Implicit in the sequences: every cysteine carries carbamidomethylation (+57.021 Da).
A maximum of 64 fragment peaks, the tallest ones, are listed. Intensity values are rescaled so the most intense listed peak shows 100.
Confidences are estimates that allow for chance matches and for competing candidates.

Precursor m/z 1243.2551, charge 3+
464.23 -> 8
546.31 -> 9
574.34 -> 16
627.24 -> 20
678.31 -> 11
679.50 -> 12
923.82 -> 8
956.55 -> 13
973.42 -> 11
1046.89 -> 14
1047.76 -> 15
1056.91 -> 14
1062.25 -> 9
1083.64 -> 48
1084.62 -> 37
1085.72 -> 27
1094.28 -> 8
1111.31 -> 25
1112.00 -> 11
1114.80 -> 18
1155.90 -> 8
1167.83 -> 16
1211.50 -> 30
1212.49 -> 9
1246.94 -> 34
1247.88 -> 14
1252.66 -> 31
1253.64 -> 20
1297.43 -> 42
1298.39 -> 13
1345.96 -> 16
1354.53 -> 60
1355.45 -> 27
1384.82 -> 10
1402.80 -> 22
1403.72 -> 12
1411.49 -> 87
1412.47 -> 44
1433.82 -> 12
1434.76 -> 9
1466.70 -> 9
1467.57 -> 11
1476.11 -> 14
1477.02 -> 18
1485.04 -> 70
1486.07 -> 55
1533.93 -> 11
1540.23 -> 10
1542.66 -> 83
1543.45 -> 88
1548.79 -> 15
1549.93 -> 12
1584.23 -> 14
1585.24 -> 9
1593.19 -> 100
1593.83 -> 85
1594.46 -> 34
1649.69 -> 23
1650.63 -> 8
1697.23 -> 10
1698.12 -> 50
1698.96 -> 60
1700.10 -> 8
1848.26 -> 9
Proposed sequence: SVFPITDFNNTASLEFVSYTLEPAKYDVDECR
Certainty: 0.99
Other contenders: -
PTMs: only the fixed ones; Theoretical neutral mass: 3726.7400 Da; Share of listed intensity explained: 46%; Cleavages seen: 19 of 31; Species: Bdellovibrio bacteriovorus; Measured neutral mass: 3726.743 Da; Order not shown by the fragments: S1-F3, V17-E22, P23-K25, Y26-D27, V28-D29, C31-R32
Peak labels:
464.23 -> 8 y3
546.31 -> 9 ?
574.34 -> 16 ?
627.24 -> 20 b6-H2O or y10 2+
678.31 -> 11 y5
679.50 -> 12 ?
923.82 -> 8 ?
956.55 -> 13 y7
973.42 -> 11 y16 2+
1046.89 -> 14 y17 2+
1047.76 -> 15 ?
1056.91 -> 14 ?
1062.25 -> 9 y27 3+
1083.64 -> 48 ?
1084.62 -> 37 ?
1085.72 -> 27 ?
1094.28 -> 8 ?
1111.31 -> 25 y18 2+
1112.00 -> 11 ?
1114.80 -> 18 ?
1155.90 -> 8 ?
1167.83 -> 16 y19 2+
1211.50 -> 30 y20 2+
1212.49 -> 9 ?
1246.94 -> 34 y21 2+
1247.88 -> 14 ?
1252.66 -> 31 y10
1253.64 -> 20 y10 13C
1297.43 -> 42 y22 2+
1298.39 -> 13 ?
1345.96 -> 16 ?
1354.53 -> 60 y23 2+
1355.45 -> 27 ?
1384.82 -> 10 ?
1402.80 -> 22 ?
1403.72 -> 12 ?
1411.49 -> 87 y24 2+
1412.47 -> 44 ?
1433.82 -> 12 ?
1434.76 -> 9 ?
1466.70 -> 9 ?
1467.57 -> 11 ?
1476.11 -> 14 ?
1477.02 -> 18 ?
1485.04 -> 70 y25 2+
1486.07 -> 55 ?
1533.93 -> 11 ?
1540.23 -> 10 ?
1542.66 -> 83 y26 2+
1543.45 -> 88 ?
1548.79 -> 15 ?
1549.93 -> 12 ?
1584.23 -> 14 ?
1585.24 -> 9 ?
1593.19 -> 100 y27 2+
1593.83 -> 85 ?
1594.46 -> 34 ?
1649.69 -> 23 y28 2+
1650.63 -> 8 ?
1697.23 -> 10 b30 2+
1698.12 -> 50 y29 2+
1698.96 -> 60 ?
1700.10 -> 8 ?
1848.26 -> 9 ?

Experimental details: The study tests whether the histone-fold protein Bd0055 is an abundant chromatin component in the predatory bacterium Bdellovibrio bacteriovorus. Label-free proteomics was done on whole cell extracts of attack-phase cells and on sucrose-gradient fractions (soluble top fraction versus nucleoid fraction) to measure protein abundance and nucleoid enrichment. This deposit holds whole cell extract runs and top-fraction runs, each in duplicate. The protease here was trypsin. Method used for fragmentation: CID. Expect fragment mass errors of up to 0.5 m/z.